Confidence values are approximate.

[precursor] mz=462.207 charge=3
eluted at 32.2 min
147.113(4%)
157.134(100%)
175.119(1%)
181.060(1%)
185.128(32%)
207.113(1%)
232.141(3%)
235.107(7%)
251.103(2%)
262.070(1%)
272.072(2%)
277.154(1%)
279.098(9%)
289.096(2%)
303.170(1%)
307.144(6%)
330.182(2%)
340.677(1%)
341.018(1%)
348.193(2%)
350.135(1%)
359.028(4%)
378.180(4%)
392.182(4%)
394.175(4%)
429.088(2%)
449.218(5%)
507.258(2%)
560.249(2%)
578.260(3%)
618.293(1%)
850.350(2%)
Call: DFKEEGTEAAC[+57.0215]K, probability 90%
Modified residues: carbamidomethylation on C11
Molecular formula: C57H89N15O23S
Intensity explained: 14%
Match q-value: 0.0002
Order taken from the database: D1-T7
Fragment ions: 147.113: y1, 235.107: a2, 307.144: y2, 378.180: y3, 449.218: y4, 560.249: y5-H2O, 578.260: y5

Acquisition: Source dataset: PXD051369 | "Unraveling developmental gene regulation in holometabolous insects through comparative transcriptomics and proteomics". In terms of species, the sample is from Bombyx mori. Sample details: material: whole animal; time: egg, freshly laid (white); stage: egg. Protease for the digest: trypsin. Mass spectrometer Orbitrap Exploris 480, fragmentation HCD.